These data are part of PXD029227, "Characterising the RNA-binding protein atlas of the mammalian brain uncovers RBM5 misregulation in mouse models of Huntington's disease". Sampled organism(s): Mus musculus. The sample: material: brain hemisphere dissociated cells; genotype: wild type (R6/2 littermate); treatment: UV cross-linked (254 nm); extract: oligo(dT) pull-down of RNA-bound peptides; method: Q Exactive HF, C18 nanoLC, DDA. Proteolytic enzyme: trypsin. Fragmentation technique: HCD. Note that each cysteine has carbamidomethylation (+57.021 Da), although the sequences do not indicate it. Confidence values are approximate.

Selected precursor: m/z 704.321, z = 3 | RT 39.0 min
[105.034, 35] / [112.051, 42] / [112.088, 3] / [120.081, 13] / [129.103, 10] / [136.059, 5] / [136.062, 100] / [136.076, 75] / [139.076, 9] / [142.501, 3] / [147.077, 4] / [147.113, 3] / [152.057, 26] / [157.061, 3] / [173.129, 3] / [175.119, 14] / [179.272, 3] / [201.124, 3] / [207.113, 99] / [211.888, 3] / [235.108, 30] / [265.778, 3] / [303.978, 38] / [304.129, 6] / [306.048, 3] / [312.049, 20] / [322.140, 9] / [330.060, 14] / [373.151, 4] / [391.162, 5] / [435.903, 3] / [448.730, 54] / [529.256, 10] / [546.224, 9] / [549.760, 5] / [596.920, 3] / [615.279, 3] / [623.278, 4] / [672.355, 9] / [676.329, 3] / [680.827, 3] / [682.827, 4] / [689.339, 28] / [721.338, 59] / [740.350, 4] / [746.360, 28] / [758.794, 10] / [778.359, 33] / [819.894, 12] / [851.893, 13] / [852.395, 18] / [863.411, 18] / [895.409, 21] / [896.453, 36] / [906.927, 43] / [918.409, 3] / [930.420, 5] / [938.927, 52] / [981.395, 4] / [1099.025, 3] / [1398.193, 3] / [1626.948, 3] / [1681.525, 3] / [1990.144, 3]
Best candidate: AYSSFNPVM(ox)SDPNRPPCR
Match probability: 99%
Modified residues: oxidation on M9; Calculated monoisotopic mass: 2109.9360 Da; Backbone bonds with an ion: 10 of 17; Protein: Carboxypeptidase E (Cpe, Q00493); Position in protein: 284-301; Protein's organism: Mus musculus
Labelled peaks: {"immonium R-NH3": 112.09, "immonium F": 120.08, "immonium Y": 136.08, "y1": 175.12, "a2": 207.11, "b2": 235.11, "b3-H2O": 304.13, "b3": 322.14, "b4-H2O": 391.16, "y7 2+": 448.73, "y4": 529.26, "internal-PVM(ox)SD": 546.22, "y9 2+": 549.76, "y10 2+": 623.28, "y12-CH4SO 2+": 689.34, "y12 2+": 721.34, "y13-CH4SO 2+": 746.36, "y13 2+": 778.36, "y14-CH4SO 2+": 819.89, "y14 2+": 851.89, "y14 2+ isotope": 852.40, "y15-CH4SO 2+": 863.41, "y15 2+": 895.41, "y7": 896.45, "y16-CH4SO 2+": 906.93, "y16-NH3 2+": 930.42, "y16 2+": 938.93}